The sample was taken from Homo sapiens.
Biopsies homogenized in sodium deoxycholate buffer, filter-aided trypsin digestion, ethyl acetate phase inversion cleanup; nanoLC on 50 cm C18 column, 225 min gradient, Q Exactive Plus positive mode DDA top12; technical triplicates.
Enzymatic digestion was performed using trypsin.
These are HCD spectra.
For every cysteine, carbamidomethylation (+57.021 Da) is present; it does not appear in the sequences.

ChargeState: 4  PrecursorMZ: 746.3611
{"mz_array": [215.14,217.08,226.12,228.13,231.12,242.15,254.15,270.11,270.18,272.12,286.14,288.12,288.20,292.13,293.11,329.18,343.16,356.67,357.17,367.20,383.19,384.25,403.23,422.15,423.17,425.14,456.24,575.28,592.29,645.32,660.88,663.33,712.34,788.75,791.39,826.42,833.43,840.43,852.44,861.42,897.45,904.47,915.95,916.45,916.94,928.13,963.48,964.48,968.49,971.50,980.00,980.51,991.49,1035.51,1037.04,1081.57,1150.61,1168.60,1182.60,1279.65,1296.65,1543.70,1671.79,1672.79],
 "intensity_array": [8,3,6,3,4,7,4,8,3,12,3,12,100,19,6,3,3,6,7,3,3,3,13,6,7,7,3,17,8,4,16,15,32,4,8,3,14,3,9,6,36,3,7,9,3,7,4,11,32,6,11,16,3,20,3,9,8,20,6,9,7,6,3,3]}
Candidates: {"AEAESMYQIKYEELQSLAGKHGDDLR selected as M+1": 0.65, "AEAESMYQ[Deamidated]IKYEELQSLAGKHGDDLR": 0.25}
A deamidated peptide is hard to tell from a heavier isotope of the unmodified one.
Protein match: Keratin, type II cytoskeletal 8 (KRT8, P05787) | Species: Homo sapiens
Fragment ions, taking the likeliest candidate: internal ES 217.08; internal QI 242.15; internal AES-H2O 270.11; b3 272.12; internal AES 288.12; y2 288.20; internal YQ 292.13; internal YE 293.11; internal LQS 329.18; y6++ 356.67; y6++ isotope 357.17; y3 403.23; internal YEE 422.15; internal MYQ 423.17; internal HGDD 425.14; y5 575.28; y6 712.34; y7 840.43; y8 897.45; y16++ 915.95; y16++ isotope 916.45; y9 968.49; y17++ 980.00; y10 1081.57; y11 1168.60; y12-NH3 1279.65; y12 1296.65